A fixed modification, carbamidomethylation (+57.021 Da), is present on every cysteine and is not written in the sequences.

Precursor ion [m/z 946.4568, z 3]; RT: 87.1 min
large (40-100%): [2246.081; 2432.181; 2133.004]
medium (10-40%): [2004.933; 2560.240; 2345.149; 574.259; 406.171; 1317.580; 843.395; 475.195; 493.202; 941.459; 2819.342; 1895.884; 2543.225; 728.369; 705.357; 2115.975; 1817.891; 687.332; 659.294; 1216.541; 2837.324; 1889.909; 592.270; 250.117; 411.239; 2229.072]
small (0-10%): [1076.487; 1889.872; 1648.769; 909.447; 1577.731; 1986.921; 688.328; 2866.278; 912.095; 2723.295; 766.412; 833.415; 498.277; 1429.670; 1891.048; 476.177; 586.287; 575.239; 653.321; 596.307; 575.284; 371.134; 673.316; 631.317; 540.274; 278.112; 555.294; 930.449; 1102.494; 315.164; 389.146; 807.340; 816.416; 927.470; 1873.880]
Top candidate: NYQSVLQDAGLAFITNCVDTESHVR
Estimated probability: 99%
Other contenders: n/a
Elemental formula: C121H189N35O42S
Matched intensity: 81%
Bond coverage: 19 of 24
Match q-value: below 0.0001
Precursor neutral mass: 2836.349 Da
Fragment annotation:
250.117: a2
278.112: b2
315.164: int(QSV)
389.146: b3-NH3
406.171: b3
411.239: y3
475.195: b4-H2O
476.177: b4-NH3
493.202: b4
498.277: y4
574.259: b5-H2O
575.239: b5-NH3
592.270: b5
659.294: y11^2
688.328: b6-NH3
705.357: b6
728.369: y6
833.415: b7
843.395: y7
1076.487: b10
1102.494: y9
1216.541: y10
1317.580: y11
1577.731: y13
1648.769: y14
1889.909: y17
1895.884: b17
1986.921: y18-H2O
2004.933: y18
2115.975: y19-NH3
2133.004: y19
2229.072: y20-NH3
2246.081: y20
2345.149: y21
2432.181: y22
2543.225: y23-NH3
2560.240: y23
2723.295: y24

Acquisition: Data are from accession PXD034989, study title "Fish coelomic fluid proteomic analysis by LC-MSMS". Digestion of the proteins employed trypsin. Which instrument? timsTOF Pro.